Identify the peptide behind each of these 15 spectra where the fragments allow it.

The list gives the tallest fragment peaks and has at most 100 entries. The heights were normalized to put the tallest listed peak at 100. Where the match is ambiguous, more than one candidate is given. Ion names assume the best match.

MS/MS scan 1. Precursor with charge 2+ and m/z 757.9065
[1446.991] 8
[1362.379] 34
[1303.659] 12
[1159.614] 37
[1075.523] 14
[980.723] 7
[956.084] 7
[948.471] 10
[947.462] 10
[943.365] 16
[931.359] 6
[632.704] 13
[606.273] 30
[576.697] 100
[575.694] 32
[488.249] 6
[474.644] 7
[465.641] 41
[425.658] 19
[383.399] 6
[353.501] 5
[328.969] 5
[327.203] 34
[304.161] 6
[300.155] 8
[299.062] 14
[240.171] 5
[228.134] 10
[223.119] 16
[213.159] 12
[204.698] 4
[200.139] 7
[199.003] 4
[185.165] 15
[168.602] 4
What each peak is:
m/z 606.273: y5
m/z 947.462: y8 +EVL
m/z 1075.523: y9 +Q
m/z 213.159: b2 +IV
m/z 327.203: b3 +N
m/z 185.165: a2
m/z 948.471: y8+i
Peptide call: IVNLQEVLSENEK
Conf.: fairly confident, 90%
Modifications: none; Formula: C65H111N17O24; Bonds covered: 5 of 12; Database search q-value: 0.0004; Protein match: Structural maintenance of chromosomes protein 2 (Smc2, Q8CG48); Residues: 260-272; Stretches of unproven order: I1-V2, E6-L8, S9-K13

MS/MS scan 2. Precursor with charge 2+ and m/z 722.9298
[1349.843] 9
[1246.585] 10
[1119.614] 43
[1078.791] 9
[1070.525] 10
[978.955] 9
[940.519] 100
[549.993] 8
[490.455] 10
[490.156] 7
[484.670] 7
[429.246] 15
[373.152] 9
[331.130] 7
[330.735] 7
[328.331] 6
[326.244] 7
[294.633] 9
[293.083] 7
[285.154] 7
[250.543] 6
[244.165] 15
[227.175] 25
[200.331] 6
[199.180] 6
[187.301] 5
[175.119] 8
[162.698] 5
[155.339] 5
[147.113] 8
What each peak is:
m/z 147.113: y1 +K
m/z 429.246: y4 +PQG
m/z 1119.614: y11
m/z 227.175: b2 +LL
m/z 326.244: b3 +V
m/z 199.180: a2
Peptide call: LLVFTASGVKPQGK
Conf.: fairly confident, 90%
Modifications: none; Formula: C67H113N17O18; Bonds covered: 4 of 13; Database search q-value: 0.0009; Protein match: Bifunctional polynucleotide phosphatase/kinase (Pnkp, Q9JLV6); Residues: 152-165; Stretches of unproven order: F4-K10, P11-G13

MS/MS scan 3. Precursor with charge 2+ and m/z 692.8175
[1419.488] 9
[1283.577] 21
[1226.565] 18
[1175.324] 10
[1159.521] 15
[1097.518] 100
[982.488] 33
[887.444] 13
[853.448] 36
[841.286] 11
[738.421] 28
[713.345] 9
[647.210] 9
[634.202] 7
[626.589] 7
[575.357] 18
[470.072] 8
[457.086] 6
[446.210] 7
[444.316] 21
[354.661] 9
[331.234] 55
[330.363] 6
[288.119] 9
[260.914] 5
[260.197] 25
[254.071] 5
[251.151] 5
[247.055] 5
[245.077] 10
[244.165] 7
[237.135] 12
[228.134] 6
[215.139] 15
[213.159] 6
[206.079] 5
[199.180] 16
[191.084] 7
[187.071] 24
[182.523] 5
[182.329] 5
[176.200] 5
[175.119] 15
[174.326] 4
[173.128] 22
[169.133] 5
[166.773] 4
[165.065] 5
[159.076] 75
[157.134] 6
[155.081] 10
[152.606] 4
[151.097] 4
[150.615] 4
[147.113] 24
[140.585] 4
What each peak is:
m/z 147.113: y1 +K
m/z 260.197: y2 +L
m/z 331.234: y3 +A
m/z 444.316: y4 +L
m/z 575.357: y5 +M
m/z 738.421: y6 +Y
m/z 853.448: y7 +D
m/z 982.488: y8 +E
m/z 1097.518: y9 +D
m/z 1226.565: y10 +E
m/z 1283.577: y11 +G
m/z 159.076: b2 +TG
m/z 288.119: b3 +E
m/z 647.210: b6 +DED
m/z 187.071: int GE
m/z 245.077: int ED
Peptide call: TGEDEDYMLALK
Conf.: confident, 99%
Modifications: none; Formula: C59H93N13O23S; Bonds covered: 11 of 11; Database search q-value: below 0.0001; Protein match: DNA-directed RNA polymerase III subunit RPC7 (Polr3g, Q6NXY9); Residues: 50-61; Stretches of unproven order: none

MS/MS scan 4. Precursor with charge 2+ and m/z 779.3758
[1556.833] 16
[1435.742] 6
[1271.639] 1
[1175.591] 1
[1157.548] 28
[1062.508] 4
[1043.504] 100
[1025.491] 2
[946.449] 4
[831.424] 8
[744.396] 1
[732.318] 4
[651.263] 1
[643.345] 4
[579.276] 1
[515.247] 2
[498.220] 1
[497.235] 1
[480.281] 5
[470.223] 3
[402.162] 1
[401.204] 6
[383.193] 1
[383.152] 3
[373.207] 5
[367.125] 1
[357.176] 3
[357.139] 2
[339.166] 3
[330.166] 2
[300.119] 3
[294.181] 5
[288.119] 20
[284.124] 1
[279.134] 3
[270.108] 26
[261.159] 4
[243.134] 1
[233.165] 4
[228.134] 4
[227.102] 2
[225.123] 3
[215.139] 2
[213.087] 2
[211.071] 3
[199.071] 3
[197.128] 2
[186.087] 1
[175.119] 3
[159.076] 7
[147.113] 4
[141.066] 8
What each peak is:
m/z 147.113: y1 +K
m/z 294.181: y2 +F
m/z 480.281: y4 +SV
m/z 643.345: y5 +Y
m/z 744.396: y6 +T
m/z 831.424: y7 +S
m/z 946.449: y8 +D
m/z 1043.504: y9 +P
m/z 1157.548: y10 +N
m/z 579.276: y10²⁺
m/z 159.076: b2 +AS
m/z 288.119: b3 +E
m/z 401.204: b4 +L
m/z 515.247: b5 +N
m/z 1025.491: y9-H2O
m/z 141.066: b2-H2O
m/z 270.108: b3-H2O
m/z 383.193: b4-H2O
m/z 497.235: b5-H2O
m/z 498.220: b5-NH3
m/z 373.207: a4
m/z 213.087: int PD
m/z 215.139: int EL-CO
m/z 225.123: int EL-H2O
m/z 228.134: int LN
m/z 243.134: int EL
m/z 300.119: int PDS
m/z 330.166: int SEL
m/z 339.166: int ELN-H2O
m/z 357.176: int ELN
m/z 651.263: int PDSTYS
Peptide call: ASELNPDSTYSVFK
Conf.: confident, 99%
Modifications: none; Formula: C69H104N16O25; Bonds covered: 11 of 13; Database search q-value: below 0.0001; Protein match: Superkiller complex protein 3 (Skic3, F8VPK0); Residues: 624-637; Stretches of unproven order: A1-S2, S11-V12

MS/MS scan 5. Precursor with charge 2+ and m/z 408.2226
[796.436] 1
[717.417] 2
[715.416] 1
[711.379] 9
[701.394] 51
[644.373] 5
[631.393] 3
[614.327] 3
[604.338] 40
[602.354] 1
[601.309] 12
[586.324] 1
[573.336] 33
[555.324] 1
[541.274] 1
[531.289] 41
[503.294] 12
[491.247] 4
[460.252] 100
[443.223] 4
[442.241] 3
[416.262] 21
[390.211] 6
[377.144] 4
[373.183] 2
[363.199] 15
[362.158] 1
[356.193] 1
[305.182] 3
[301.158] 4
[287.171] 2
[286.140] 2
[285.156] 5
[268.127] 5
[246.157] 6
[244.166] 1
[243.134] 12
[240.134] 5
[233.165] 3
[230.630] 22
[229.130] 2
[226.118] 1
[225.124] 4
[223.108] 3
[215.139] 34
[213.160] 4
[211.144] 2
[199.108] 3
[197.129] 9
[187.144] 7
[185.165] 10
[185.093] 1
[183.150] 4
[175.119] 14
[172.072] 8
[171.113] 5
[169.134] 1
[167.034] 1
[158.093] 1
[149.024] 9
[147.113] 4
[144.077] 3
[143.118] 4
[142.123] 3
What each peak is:
m/z 175.119: y1 +R
m/z 246.157: y2 +A
m/z 460.252: y4 +VD
m/z 230.630: y4²⁺
m/z 573.336: y5 +L
m/z 287.171: y5²⁺
m/z 644.373: y6 +A
m/z 701.394: y7 +G
m/z 172.072: b2 +NG
m/z 356.193: b4 +AL
m/z 158.093: y1-NH3
m/z 229.130: y2-NH3
m/z 442.241: y4-H2O
m/z 443.223: y4-NH3
m/z 555.324: y5-H2O
m/z 144.077: a2
m/z 185.165: int LV-CO
m/z 213.160: int LV
m/z 286.140: int VDA
Peptide call: NGALVDAR
Conf.: confident, 98%
Modifications: none; Formula: C33H58N12O12; Bonds covered: 6 of 7; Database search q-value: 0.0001; Protein match: Ankyrin-2 (Ank2, Q8C8R3); Residues: 486-493; Stretches of unproven order: V5-D6

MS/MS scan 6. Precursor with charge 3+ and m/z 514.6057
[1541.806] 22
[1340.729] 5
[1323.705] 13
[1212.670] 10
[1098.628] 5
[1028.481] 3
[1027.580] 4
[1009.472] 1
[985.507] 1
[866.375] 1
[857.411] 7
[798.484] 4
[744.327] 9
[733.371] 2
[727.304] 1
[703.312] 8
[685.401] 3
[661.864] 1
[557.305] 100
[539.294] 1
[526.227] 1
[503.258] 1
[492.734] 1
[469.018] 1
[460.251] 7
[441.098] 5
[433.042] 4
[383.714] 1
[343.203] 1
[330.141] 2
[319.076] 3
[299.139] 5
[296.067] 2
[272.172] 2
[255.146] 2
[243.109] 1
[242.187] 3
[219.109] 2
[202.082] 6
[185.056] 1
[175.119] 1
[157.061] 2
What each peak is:
m/z 175.119: y1 +R
m/z 272.172: y2 +P
m/z 460.251: y4 +ST
m/z 557.305: y5 +P
m/z 685.401: y6 +K
m/z 343.203: y6²⁺
m/z 798.484: y7 +L
m/z 1098.628: y10 +GKD
m/z 1212.670: y11 +N
m/z 1340.729: y12 +Q
m/z 202.082: b2 +SN
m/z 330.141: b3 +Q
m/z 744.327: b7
m/z 857.411: b8 +L
m/z 985.507: b9 +K
m/z 255.146: y2-NH3
m/z 539.294: y5-H2O
m/z 1323.705: y12-NH3
m/z 661.864: y12-H2O²⁺
m/z 185.056: b2-NH3
m/z 727.304: b7-NH3
m/z 1541.806: precursor
m/z 242.187: int LK
m/z 243.109: int NQ
Peptide call: SNQNGKDLKPSTPR
Conf.: confident, 99%
Modifications: none; Formula: C63H108N22O23; Bonds covered: 9 of 13; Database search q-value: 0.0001; Protein match: Nucleophosmin (Npm1, Q61937); Residues: 206-219; Stretches of unproven order: S1-N2, G5-D7, S11-T12

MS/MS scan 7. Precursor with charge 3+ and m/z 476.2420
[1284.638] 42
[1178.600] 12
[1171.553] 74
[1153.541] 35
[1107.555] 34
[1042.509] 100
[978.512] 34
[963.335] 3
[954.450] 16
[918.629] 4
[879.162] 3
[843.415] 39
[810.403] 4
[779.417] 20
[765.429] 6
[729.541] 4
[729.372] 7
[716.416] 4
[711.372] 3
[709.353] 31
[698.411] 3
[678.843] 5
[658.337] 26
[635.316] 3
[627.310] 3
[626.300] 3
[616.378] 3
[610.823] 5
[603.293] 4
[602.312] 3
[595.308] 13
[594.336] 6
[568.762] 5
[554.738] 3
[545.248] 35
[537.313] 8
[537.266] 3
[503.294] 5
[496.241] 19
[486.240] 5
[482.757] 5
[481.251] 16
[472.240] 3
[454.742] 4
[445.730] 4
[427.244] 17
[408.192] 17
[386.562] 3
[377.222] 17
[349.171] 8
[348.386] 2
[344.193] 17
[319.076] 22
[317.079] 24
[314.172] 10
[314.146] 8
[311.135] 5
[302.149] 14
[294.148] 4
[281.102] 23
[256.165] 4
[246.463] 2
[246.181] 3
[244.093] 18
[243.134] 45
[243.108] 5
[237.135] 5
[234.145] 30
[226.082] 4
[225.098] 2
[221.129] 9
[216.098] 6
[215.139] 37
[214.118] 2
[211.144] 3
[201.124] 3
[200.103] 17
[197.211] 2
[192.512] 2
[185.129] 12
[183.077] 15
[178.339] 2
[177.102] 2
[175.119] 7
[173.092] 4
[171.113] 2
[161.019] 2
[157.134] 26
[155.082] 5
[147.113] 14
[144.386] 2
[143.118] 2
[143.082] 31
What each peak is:
m/z 147.113: y1 +K
m/z 294.148: y2 +M(ox)
m/z 408.192: y3 +N
m/z 545.248: y4 +H
m/z 658.337: y5 +L
m/z 729.372: y6 +A
m/z 843.415: y7 +N
m/z 486.240: y8²⁺ +Q
m/z 1042.509: y9 +A
m/z 1171.553: y10 +E
m/z 1284.638: y11 +L
m/z 143.082: b2 +AA
m/z 256.165: b3 +L
m/z 344.193: y3-CH4SO
m/z 481.251: y4-CH4SO
m/z 594.336: y5-CH4SO
m/z 779.417: y7-CH4SO
m/z 954.450: y8-NH3
m/z 978.512: y9-CH4SO
m/z 1107.555: y10-CH4SO
m/z 1153.541: y10-H2O
m/z 314.146: int AQN
m/z 314.172: int ALE
Peptide call: AALEAQNALHNM(ox)K
Conf.: confident, 99%
Modifications: oxidation on M12; Formula: C59H99N19O20S; Bonds covered: 11 of 12; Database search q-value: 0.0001; Protein match: CUGBP Elav-like family member 1 (Celf1, P28659); Residues: 71-83; Stretches of unproven order: none

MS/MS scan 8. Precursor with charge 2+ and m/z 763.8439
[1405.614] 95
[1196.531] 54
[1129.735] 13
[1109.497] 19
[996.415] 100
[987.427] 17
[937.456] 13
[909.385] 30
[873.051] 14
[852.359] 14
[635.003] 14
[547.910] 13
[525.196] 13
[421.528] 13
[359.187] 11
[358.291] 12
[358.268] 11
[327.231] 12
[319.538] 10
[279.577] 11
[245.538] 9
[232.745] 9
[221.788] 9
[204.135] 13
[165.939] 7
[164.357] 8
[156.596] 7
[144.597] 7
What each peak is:
m/z 204.135: y2 +GK
m/z 852.359: y8
m/z 909.385: y9 +G
m/z 996.415: y10 +S
m/z 1109.497: y11 +L
m/z 1196.531: y12 +S
Peptide call: ASATSLSGSDSETEGK
Conf.: fairly confident, 90%
Modifications: none; Formula: C59H99N17O30; Bonds covered: 6 of 15; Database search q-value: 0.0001; Stretches of unproven order: A1-T4, S9-E14, G15-K16

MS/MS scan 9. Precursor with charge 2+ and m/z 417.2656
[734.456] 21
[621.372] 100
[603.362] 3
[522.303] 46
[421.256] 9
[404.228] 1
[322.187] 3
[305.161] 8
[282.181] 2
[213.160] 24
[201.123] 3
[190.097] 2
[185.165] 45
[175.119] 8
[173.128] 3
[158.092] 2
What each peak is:
m/z 175.119: y1 +R
m/z 322.187: y2 +F
m/z 421.256: y3 +V
m/z 522.303: y4 +T
m/z 621.372: y5 +V
m/z 734.456: y6 +L
m/z 213.160: b2 +VL
m/z 158.092: y1-NH3
m/z 305.161: y2-NH3
m/z 404.228: y3-NH3
m/z 603.362: y5-H2O
m/z 185.165: a2
m/z 173.128: int VT-CO
m/z 201.123: int VT
Peptide call: VLVTVFR
Conf.: confident, 99%
Modifications: none; Formula: C40H68N10O9; Bonds covered: 6 of 6; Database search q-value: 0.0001; Protein match: Elongator complex protein 1 (Elp1, Q7TT37); Residues: 399-405; Stretches of unproven order: none

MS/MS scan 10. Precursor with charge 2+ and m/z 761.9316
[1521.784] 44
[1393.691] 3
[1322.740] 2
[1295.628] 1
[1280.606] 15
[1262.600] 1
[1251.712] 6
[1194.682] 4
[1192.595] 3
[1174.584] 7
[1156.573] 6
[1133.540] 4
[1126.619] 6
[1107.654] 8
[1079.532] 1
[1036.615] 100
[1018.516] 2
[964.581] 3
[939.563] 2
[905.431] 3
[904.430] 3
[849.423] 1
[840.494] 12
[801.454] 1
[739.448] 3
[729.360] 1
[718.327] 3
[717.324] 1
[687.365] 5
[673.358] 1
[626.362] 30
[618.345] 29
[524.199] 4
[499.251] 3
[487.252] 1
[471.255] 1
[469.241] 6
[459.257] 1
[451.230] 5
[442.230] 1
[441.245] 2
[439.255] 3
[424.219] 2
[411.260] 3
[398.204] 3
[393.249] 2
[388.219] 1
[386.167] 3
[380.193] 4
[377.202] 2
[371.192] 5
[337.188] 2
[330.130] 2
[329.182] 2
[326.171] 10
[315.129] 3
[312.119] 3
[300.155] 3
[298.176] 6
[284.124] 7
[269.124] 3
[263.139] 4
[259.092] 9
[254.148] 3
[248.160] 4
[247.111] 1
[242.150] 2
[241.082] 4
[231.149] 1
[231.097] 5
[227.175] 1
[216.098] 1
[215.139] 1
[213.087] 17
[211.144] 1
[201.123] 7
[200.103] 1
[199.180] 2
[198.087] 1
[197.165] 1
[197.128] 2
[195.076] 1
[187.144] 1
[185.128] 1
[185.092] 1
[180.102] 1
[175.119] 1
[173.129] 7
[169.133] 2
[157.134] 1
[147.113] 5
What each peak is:
m/z 175.119: y1 +R
m/z 626.362: y6
m/z 739.448: y7 +I
m/z 840.494: y8 +T
m/z 939.563: y9 +V
m/z 1036.615: y10 +P
m/z 1107.654: y11 +A
m/z 1194.682: y12 +S
m/z 1322.740: y14 +AG
m/z 201.123: b2 +SL
m/z 329.182: b4 +AG
m/z 487.252: b6 +SA
m/z 254.148: b3-H2O
m/z 398.204: b5-H2O
m/z 469.241: b6-H2O
m/z 173.129: a2
m/z 459.257: a6
m/z 198.087: int AGS-H2O
m/z 216.098: int AGS
m/z 242.150: int LAG
m/z 298.176: int PVT
m/z 411.260: int PVTI
Peptide call: SLAGSAPVTIPGSLPR
Conf.: confident, 99%
Modifications: none; Formula: C67H115N19O21; Bonds covered: 9 of 15; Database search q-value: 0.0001; Protein match: Putative E3 ubiquitin-protein ligase UNKL (Unkl, Q5FWH2); Residues: 451-466; Stretches of unproven order: S1-L2, A3-G4, P11-P15

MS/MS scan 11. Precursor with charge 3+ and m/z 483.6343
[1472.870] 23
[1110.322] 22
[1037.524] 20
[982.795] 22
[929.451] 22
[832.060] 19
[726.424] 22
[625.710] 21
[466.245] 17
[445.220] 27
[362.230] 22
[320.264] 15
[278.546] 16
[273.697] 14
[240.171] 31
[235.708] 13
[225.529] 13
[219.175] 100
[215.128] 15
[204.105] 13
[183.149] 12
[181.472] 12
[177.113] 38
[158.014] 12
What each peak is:
m/z 177.113: b3²⁺ +(pyro)-QKL
m/z 362.230: b6²⁺ +LEK
Peptide call: (pyro)-QKLLEKQLPLQK
Conf.: tentative, 60%
Also possible: another sequence or form [tentative, 40%]

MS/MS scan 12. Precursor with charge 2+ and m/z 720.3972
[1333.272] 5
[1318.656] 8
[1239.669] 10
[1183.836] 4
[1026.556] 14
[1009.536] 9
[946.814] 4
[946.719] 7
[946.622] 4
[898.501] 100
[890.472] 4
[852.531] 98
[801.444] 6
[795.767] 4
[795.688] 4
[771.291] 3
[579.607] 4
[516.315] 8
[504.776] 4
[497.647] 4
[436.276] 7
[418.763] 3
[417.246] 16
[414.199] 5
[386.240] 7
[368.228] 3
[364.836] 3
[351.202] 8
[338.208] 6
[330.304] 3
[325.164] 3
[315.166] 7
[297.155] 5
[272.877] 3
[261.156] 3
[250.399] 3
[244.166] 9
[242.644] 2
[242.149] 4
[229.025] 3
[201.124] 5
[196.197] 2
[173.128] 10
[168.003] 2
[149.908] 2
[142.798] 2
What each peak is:
m/z 244.166: y2 +PK
m/z 801.444: y7
m/z 898.501: y8 +P
m/z 1026.556: y9 +Q
m/z 1239.669: y12 +GGV
m/z 201.124: b2 +SL
m/z 315.166: b4 +GG
m/z 1009.536: y9-NH3
m/z 504.776: y9-H2O²⁺
m/z 297.155: b4-H2O
m/z 173.128: a2
m/z 242.149: int IQ
m/z 414.199: int PSQT
Peptide call: SLGGVQPSQTIQPK
Conf.: fairly confident, 90%
Modifications: none; Formula: C62H106N18O21; Bonds covered: 6 of 13; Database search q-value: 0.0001; Protein match: Cyclin-dependent kinase 13 (Cdk13, Q69ZA1); Residues: 1155-1168; Stretches of unproven order: S1-L2, S8-Q12, P13-K14

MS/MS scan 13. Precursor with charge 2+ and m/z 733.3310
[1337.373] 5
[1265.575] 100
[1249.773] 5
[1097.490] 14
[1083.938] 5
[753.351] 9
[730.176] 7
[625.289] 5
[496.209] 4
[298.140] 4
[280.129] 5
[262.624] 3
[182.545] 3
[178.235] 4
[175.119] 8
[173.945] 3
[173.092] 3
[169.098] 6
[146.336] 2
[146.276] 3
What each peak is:
m/z 175.119: y1 +R
m/z 753.351: y6
m/z 1097.490: y9 +SQE
m/z 1265.575: y11 +PA
m/z 298.140: b3 +EAP
m/z 280.129: b3-H2O
m/z 173.092: a2
m/z 169.098: int AP
Peptide call: EAPASQESQFTDR
Conf.: fairly confident, 90%
Modifications: none; Formula: C60H92N18O25; Bonds covered: 5 of 12; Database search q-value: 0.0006; Protein match: Thyroid transcription factor 1-associated protein 26 (Ccdc59, Q8R2N0); Residues: 76-88; Stretches of unproven order: E1-A2, S5-E7, S8-D12

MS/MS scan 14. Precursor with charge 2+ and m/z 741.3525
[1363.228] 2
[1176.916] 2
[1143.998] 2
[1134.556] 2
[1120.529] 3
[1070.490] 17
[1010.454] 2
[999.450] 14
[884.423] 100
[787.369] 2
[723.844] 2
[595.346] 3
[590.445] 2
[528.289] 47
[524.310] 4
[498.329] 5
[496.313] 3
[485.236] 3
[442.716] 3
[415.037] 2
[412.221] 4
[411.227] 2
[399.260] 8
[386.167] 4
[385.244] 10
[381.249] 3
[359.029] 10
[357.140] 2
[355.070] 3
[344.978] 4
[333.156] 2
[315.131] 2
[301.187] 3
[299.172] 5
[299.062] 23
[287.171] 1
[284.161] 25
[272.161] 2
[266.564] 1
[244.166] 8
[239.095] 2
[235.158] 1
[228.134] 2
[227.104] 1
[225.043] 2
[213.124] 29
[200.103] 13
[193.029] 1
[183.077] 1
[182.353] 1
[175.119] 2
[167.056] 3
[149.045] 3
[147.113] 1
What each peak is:
m/z 175.119: y1 +R
m/z 528.289: y6
m/z 787.369: y9 +GSD
m/z 884.423: y10 +P
m/z 442.716: y10²⁺
m/z 999.450: y11 +D
m/z 1070.490: y12 +A
m/z 213.124: b2 +(ac)-AV
m/z 284.161: b3 +A
m/z 412.221: b4 +Q
m/z 200.103: int AQ
m/z 299.172: int VAQ
m/z 315.131: int QAD
m/z 357.140: int DPGS
m/z 386.167: int AQAD
Peptide call: (ac)-AVAQADPGSDPAGGAR
Conf.: confident, 99%
Modifications: acetylation on the N-terminus; Formula: C60H96N20O24; Bonds covered: 8 of 15; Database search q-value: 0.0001; Protein match: U6 snRNA (guanine-N(2))-methyltransferase THUMPD2 (Thumpd2, Q9CZB3); Residues: 2-17; Stretches of unproven order: A1-V2, G8-D10, P11-A15

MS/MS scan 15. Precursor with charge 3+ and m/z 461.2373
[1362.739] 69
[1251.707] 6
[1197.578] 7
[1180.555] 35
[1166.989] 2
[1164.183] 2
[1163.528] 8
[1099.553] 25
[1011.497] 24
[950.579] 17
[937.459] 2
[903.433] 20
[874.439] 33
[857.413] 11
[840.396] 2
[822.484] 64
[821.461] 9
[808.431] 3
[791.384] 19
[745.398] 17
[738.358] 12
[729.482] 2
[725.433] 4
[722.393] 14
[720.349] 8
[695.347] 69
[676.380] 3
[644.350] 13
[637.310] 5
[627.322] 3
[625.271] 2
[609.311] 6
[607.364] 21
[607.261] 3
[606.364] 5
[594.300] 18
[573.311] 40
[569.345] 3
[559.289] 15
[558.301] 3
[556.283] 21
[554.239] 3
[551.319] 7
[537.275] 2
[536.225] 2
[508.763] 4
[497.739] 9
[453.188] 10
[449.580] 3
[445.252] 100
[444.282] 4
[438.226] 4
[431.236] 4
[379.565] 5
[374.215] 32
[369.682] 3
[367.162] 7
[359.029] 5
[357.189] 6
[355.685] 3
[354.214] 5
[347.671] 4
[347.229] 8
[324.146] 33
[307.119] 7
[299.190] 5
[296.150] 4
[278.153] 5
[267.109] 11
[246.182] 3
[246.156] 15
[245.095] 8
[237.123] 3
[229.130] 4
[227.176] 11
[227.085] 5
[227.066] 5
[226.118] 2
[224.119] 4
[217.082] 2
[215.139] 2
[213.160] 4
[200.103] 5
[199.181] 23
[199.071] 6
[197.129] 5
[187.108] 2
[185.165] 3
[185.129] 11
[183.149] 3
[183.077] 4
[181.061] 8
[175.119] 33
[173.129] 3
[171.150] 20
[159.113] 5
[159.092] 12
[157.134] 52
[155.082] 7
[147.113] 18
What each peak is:
m/z 175.119: y1 +R
m/z 246.156: y2 +A
m/z 374.215: y3 +Q
m/z 445.252: y4 +A
m/z 573.311: y5 +Q
m/z 644.350: y6 +A
m/z 745.398: y7 +T
m/z 874.439: y8 +E
m/z 1011.497: y9 +H
m/z 1197.578: y10 +W
m/z 185.129: b2 +AL
m/z 637.310: b5 +WHE
m/z 738.358: b6 +T
m/z 369.682: b6²⁺
m/z 937.459: b8 +AQ
m/z 229.130: y2-NH3
m/z 357.189: y3-NH3
m/z 556.283: y5-NH3
m/z 627.322: y6-NH3
m/z 857.413: y8-NH3
m/z 497.739: y9-NH3²⁺
m/z 1180.555: y10-NH3
m/z 720.349: b6-H2O
m/z 791.384: b7-H2O
m/z 157.134: a2
m/z 609.311: a5
m/z 200.103: int AQ
m/z 267.109: int HE
m/z 296.150: int WH-CO
m/z 324.146: int WH
m/z 453.188: int WHE
m/z 554.239: int WHET
m/z 159.092: imm(W)
Peptide call: ALWHETAQAQAR
Conf.: confident, 99%
Modifications: none; Formula: C60H92N20O18; Bonds covered: 10 of 11; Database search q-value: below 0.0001; Protein match: human endogenous retrovirus K endopeptidase (gag, Q61213); Residues: 290-301; Stretches of unproven order: A1-L2

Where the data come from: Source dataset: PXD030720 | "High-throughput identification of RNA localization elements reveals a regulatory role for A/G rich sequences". organism=Mus musculus. Desthiobiotinylated in vitro transcribed RNA probes on streptavidin beads incubated with differentiated CAD or N2a cell lysate; eluates TCA-precipitated, microwave-assisted trypsin digestion; nanoAcquity UPLC with Q Exactive, HCD; MaxQuant label-free. Digestion was done with trypsin. Instrument: Q Exactive HF. The peak lists were processed by MaxQuant, which moves fragments of known charge to their 1+ m/z.